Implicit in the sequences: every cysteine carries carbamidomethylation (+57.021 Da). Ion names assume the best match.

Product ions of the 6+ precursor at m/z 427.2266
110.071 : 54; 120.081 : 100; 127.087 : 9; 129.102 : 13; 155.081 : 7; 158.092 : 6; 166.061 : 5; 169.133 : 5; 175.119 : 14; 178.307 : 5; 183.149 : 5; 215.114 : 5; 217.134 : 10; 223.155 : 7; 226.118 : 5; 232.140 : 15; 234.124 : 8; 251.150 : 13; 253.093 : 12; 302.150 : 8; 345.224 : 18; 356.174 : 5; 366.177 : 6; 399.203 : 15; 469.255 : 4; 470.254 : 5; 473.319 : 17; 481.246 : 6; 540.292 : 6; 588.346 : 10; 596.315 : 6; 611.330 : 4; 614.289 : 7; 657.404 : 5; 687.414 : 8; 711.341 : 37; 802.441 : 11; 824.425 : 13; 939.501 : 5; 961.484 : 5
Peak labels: 175.119 y1; 232.140 y2; 345.224 y3; 473.319 y4; 588.346 y5; 687.414 y6; 802.441 y7; 939.501 y8; 470.254 y8++; 302.150 b3; 399.203 b4; 158.092 y1-NH3; 215.114 y2-NH3; 127.087 GP-CO internal; 155.081 GP internal; 223.155 IH-CO internal; 251.150 IH internal; 253.093 HD internal; 366.177 DIH internal; 596.315 PIRND internal; 711.341 PIRNDD internal; 110.071 immonium H; 120.081 immonium F
Top candidate: FGPPFPIRNDDIHLHDVDKIGR (probable)
Chemical formula: C116H176N34O32; Calculated monoisotopic mass: 2557.3190 Da; Error: -1.2 ppm; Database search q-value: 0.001; Stretches of unproven order: F1-P3, F5-L14

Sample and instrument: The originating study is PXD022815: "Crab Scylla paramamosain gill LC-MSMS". Origin (species): Scylla paramamosain. The proteins had been digested by trypsin. Mass spectrometer Orbitrap Fusion Lumos, fragmentation HCD.